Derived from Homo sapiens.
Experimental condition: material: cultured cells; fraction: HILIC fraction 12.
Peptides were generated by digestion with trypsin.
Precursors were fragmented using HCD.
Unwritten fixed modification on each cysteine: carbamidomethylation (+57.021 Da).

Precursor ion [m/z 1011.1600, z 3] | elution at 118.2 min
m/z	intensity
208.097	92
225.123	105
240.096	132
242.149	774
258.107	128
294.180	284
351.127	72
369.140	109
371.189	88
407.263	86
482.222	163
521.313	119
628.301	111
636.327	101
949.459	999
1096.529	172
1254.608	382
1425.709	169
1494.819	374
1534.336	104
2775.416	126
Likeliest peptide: LQQELMTLMMSGDKGISAFPESDNLFK selected as M+1 [very likely, 90%]
Elemental formula: C132H212N32O43S3; Share of listed intensity explained: 75%; Backbone bonds with an ion: 8 of 26; Observed mass: 3030.458 Da (M+1 peak); Residues whose order the peaks leave open: L1-Q2, Q3-I16, S17-A18, P20-S22, F26-K27
Matched peaks:
208.097	92	unknown
225.123	105	b2-NH3
240.096	132	int. QE-H2O
242.149	774	b2
258.107	128	int. QE
294.180	284	y2
351.127	72	unknown
369.140	109	unknown
371.189	88	int. QEL
407.263	86	y3
482.222	163	b4-NH3
521.313	119	y4
628.301	111	unknown
636.327	101	y5
949.459	999	y8
1096.529	172	y9
1254.608	382	y11
1425.709	169	unknown
1494.819	374	unknown
1534.336	104	unknown
2775.416	126	unknown